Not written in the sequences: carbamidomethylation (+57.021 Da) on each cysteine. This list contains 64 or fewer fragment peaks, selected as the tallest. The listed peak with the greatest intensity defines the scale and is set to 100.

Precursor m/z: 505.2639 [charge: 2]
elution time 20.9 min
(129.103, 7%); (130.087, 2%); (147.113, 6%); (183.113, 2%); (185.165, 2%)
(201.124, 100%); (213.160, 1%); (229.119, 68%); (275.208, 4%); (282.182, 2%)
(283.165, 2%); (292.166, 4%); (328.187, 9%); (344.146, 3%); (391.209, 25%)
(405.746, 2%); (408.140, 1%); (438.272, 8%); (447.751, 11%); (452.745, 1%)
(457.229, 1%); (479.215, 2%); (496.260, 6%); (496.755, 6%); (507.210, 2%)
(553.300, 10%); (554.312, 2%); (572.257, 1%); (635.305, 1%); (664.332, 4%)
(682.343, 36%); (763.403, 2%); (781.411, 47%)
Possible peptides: {"DLVEDYKK": "almost certain"}
PTMs: none
Elemental formula: C45H72N10O16
Theoretical neutral mass: 1008.5128 Da
Precursor error: +0.5 ppm
Intensity explained: 96%
Backbone bonds with an ion: 7 of 7
Neutral mass: 1008.513 Da
Order not fixed by the main ion series: none
Matched peaks: 201.124 a2 | 229.119 b2 | 781.411 y6 | 682.343 y5 | 391.209 y6^2 | 447.751 y7^2 | 553.300 y4 | 328.187 b3 | 438.272 y3 | 129.103 y1-H2O | 496.260 p-H2O^2 | 496.755 p-NH3^2 | 147.113 y1 | 275.208 y2 | 664.332 y5-H2O | 292.166 YK internal | 344.146 VED internal | 185.165 LV-CO internal | 130.087 y1-NH3 | 507.210 VEDY internal | 763.403 y6-H2O | 213.160 LV internal | 572.257 b5 | 408.140 EDY internal | 457.229 b4

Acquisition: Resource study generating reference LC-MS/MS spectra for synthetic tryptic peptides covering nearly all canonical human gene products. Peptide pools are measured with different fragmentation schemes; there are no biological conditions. The sample: run type: standard. Fragmentation mode: HCD. The sample consists of synthetic peptides.